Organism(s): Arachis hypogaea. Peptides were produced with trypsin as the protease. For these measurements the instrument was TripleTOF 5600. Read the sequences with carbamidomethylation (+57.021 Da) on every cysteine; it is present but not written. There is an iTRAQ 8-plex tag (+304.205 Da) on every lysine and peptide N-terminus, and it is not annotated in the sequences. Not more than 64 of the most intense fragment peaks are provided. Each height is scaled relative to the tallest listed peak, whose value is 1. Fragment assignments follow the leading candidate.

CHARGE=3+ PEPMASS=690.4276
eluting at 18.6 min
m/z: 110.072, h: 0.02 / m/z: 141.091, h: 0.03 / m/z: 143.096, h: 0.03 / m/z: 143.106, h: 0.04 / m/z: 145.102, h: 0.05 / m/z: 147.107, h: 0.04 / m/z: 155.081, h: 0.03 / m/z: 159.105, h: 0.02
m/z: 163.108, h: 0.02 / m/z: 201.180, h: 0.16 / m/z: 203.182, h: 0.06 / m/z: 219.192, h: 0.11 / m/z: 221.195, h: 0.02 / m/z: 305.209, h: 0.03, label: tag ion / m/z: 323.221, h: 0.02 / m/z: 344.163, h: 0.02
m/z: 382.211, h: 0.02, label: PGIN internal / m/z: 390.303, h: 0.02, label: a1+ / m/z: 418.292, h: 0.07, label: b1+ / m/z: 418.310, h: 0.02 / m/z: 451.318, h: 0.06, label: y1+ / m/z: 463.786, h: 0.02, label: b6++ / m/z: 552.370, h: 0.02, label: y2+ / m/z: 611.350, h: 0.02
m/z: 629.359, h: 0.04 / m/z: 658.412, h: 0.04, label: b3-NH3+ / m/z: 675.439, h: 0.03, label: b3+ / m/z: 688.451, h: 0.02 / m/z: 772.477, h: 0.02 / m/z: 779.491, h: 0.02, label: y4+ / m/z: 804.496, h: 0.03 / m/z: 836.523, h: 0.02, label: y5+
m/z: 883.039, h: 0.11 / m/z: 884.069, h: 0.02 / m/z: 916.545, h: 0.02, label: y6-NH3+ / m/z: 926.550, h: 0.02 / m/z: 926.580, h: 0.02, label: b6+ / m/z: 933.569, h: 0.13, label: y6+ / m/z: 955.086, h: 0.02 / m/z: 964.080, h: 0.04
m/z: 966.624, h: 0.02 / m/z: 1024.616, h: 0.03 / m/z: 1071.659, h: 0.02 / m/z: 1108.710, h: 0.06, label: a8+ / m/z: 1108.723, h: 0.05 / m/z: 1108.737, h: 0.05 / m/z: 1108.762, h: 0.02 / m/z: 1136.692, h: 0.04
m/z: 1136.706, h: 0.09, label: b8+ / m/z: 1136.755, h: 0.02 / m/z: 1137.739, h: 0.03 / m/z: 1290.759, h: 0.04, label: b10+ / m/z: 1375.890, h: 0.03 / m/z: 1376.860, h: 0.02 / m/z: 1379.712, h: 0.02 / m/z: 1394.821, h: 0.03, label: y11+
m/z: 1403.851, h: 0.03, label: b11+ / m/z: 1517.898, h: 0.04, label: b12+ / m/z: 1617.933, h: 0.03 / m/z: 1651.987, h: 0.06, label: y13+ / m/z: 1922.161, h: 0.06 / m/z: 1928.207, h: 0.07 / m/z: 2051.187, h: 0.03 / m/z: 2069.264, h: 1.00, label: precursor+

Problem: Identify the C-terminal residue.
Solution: Lysine, K.

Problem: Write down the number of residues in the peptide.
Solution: Length: 14 residues.

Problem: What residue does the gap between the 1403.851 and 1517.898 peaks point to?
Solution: Between the peaks lies a gap of 114.047, matching asparagine (N), for which the residue mass is 114.043.

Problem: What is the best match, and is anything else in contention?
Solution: ITRPPGPIPGINTK
Match confidence: 99%

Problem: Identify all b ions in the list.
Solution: b1, b3, b6, b8, b10, b11 and b12.

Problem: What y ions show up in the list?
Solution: y1, y2, y4, y5, y6, y11 and y13.

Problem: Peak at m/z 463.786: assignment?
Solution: m/z 463.786 is b6++: the first 6 residues (ITRPPG), charge 2+.

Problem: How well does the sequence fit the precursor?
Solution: The calculated m/z equals 690.4279; accordingly, the error equals -0.4 ppm.